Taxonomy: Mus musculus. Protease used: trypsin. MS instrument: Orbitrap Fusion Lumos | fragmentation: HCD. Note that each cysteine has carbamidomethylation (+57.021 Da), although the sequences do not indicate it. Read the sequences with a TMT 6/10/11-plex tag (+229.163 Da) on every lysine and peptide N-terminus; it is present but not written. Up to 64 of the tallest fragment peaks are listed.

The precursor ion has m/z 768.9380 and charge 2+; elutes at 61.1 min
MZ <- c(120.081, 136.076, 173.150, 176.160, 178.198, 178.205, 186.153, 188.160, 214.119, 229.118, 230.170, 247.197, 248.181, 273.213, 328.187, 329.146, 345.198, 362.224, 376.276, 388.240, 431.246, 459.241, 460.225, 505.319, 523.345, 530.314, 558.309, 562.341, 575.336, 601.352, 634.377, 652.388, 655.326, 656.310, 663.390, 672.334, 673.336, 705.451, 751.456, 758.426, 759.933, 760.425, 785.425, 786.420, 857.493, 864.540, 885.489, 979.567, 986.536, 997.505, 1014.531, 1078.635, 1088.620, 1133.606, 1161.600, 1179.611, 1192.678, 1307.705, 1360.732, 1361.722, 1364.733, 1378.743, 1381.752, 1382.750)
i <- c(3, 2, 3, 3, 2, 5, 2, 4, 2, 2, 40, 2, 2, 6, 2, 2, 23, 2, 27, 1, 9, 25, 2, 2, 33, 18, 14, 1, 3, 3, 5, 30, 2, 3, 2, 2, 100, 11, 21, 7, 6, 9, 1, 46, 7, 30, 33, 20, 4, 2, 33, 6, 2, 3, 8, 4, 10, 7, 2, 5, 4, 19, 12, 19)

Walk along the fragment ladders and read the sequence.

The neutral mass of the precursor (m/z 768.9380, 2+) is 1535.861 Da.

y ions, from the C-terminus, starting at water plus a proton (19.018):
y1 376.276: +357.258 = K(+229.16)
y2 523.345: +147.069 = F
y3 652.388: +129.043 = E
y4 751.456: +99.068 = V
y5 864.540: +113.084 = L/I
y6 979.567: +115.027 = D
y7 1078.635: +99.068 = V
y8 1192.678: +114.043 = N
Subtract the last y ion from the whole peptide (MH+): 344.19 = D with the terminal +229.16

The b series is read from the N-terminus and starts from a proton (1.007):
b1 345.198: +344.191 = D with the terminal +229.16
b2 459.241: +114.043 = N
b3 558.309: +99.068 = V
b4 673.336: +115.027 = D
b5 786.420: +113.084 = L/I
b6 885.489: +99.069 = V
b7 1014.531: +129.042 = E
b8 1161.600: +147.069 = F
From the last b ion to the whole peptide (MH+ - H2O): 357.26 = K(+229.16)

The matching peptide is DNVDLVEFK; 1535.860 Da is its calculated mass. Note that the steps do not separate L from I.

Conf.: near certain
Ions assigned: 120.081 (F immonium), 214.119 (int(NV)), 229.118 (int(DL)), 230.170 (whole tag), 328.187 (int(VDL)), 329.146 (int(NVD)), 345.198 (b1), 376.276 (y1), 431.246 (a2), 459.241 (b2), 523.345 (y2), 530.314 (a3), 558.309 (b3), 634.377 (y3-H2O), 652.388 (y3), 655.326 (b4-H2O), 656.310 (b4-NH3), 673.336 (b4), 751.456 (y4), 758.426 (a5), 759.933 (precursor-H2O^2), 760.425 (precursor-NH3^2), 786.420 (b5), 857.493 (a6), 864.540 (y5), 885.489 (b6), 979.567 (y6), 986.536 (a7), 997.505 (b7-NH3), 1014.531 (b7), 1078.635 (y7), 1133.606 (a8), 1161.600 (b8), 1192.678 (y8)